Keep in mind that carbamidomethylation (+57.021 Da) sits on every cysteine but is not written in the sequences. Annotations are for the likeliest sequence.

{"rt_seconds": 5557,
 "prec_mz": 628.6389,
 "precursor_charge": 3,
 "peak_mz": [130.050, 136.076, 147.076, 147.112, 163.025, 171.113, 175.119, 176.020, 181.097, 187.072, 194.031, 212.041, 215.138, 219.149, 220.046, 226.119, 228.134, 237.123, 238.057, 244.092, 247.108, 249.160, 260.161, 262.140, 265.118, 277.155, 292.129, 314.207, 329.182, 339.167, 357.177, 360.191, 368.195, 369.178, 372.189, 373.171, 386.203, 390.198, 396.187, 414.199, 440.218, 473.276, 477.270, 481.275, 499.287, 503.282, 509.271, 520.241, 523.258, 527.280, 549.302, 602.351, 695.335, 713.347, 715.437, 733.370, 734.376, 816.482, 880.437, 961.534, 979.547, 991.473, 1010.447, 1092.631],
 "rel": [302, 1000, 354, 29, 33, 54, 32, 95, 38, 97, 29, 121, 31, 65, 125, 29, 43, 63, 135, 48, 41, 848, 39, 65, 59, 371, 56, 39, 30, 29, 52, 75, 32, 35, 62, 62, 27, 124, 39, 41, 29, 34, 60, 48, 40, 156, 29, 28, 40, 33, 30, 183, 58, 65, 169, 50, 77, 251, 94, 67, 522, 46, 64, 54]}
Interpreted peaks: 130.050 -> y(1)-NH3, 136.076 -> imm(Y), 147.076 -> y(1), 171.113 -> b(2), 228.134 -> b(3), 244.092 -> internal-GGE, 260.161 -> y(2), 329.182 -> a(4), 339.167 -> b(4)-H2O, 357.177 -> b(4), 373.171 -> internal-DKE, 386.203 -> a(5), 396.187 -> b(5)-H2O, 414.199 -> b(5), 499.287 -> a(6), 509.271 -> b(6)-H2O, 520.241 -> internal-FDKE, 527.280 -> b(6), 695.335 -> b(8)-H2O, 713.347 -> b(8), 733.370 -> y(6), 880.437 -> y(7), 991.473 -> y(8)-NH3
Ranked matches:
#1 LGGEGLGEYQFDKETLQ, probability 0.99
Error: -0.0 ppm
Explained intensity: 36%
Bonds covered: 10 of 16
Organism: Nematostella vectensis
Neutral mass: 1882.895 Da
Residues the ladder does not order: L1-G2, G7-E8, Y9-Q10, D12-T15

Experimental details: The sample was prepared from Nematostella vectensis. The digest was prepared with trypsin. The fragmentation method was HCD, and the measurements were made on Q Exactive.